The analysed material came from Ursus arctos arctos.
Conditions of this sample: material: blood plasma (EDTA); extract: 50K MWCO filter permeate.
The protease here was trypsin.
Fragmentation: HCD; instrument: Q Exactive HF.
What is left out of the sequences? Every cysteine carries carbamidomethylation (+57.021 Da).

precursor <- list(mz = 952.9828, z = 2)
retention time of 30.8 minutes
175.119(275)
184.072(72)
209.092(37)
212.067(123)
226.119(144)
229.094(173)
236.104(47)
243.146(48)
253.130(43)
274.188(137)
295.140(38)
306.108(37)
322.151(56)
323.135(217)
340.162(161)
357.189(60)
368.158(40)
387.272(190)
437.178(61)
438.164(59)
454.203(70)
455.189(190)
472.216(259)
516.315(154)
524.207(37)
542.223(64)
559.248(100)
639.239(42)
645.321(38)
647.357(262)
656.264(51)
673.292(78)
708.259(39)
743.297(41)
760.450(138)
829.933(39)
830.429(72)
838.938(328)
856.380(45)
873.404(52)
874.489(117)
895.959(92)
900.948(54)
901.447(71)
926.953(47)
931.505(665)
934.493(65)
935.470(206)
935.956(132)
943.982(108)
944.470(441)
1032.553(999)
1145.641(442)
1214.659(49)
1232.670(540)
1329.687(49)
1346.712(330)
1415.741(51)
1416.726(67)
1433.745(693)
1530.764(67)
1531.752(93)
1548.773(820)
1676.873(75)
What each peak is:
y1	175.119
b2-17	212.067
b2	229.094
internal NK	243.146
y2	274.188
b3-17	340.162
b3	357.189
y3	387.272
b4-18	454.203
b4-17	455.189
b4	472.216
y4	516.315
b5-17	542.223
b5	559.248
y5	647.357
b6-17	656.264
b6	673.292
b7-17	743.297
y15-18^2+	829.933
y15-17^2+	830.429
y15^2+	838.938
b8-17	856.380
b8	873.404
y7	874.489
y16^2+	895.959
y8	931.505
precursor-18^2+	943.982
precursor-17^2+	944.470
y9	1032.553
y10	1145.641
y11-18	1214.659
y11	1232.670
y12-17	1329.687
y12	1346.712
y13-18	1415.741
y13-17	1416.726
y13	1433.745
y14-18	1530.764
y14-17	1531.752
y14	1548.773
y15	1676.873
Ranked matches:
- NNKDSNSLTGNIMEIVR (0.99)
Theoretical neutral mass: 1903.9422 Da; Precursor mass error: +4.7 ppm; Intensity explained: 83%; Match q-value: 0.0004; Order not fixed by the main ion series: N11-I12